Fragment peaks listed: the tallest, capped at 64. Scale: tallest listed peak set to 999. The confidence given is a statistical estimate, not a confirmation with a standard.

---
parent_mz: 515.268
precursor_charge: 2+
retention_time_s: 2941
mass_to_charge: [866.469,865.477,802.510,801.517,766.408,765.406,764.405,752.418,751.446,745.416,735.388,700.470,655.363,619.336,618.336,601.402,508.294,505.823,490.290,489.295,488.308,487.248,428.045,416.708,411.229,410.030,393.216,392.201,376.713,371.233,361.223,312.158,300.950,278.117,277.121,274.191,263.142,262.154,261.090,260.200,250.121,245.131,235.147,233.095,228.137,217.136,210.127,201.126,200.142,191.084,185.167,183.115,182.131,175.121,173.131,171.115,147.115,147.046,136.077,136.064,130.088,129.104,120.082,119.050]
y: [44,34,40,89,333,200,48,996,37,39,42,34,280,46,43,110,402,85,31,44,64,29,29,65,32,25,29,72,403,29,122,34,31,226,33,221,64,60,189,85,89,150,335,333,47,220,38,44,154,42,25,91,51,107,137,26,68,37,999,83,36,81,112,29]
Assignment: YNPFFVSR
Confidence: 99%
PTMs: none
Theoretical neutral mass: 1028.5080 Da
Cleavages seen: 7 of 7
Order not shown by the fragments: none
Labelled peaks: 120.08 (immonium F) | 136.08 (immonium Y) | 175.12 (y1) | 245.13 (y2-NH3) | 250.12 (a2) | 261.09 (b2-NH3) | 262.15 (y2) | 278.12 (b2) | 361.22 (y3) | 376.71 (y6++) | 392.20 (PFF internal) | 508.29 (y4) | 655.36 (y5) | 735.39 (y6-NH3) | 752.42 (y6) | 866.47 (y7)

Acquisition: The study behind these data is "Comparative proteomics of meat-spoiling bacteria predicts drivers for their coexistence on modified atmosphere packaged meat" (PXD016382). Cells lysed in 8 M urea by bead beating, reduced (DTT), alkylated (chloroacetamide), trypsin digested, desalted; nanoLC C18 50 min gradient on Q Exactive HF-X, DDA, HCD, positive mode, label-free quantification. The enzyme used for digestion was trypsin. How were the spectra acquired? On Q Exactive HF-X, using HCD.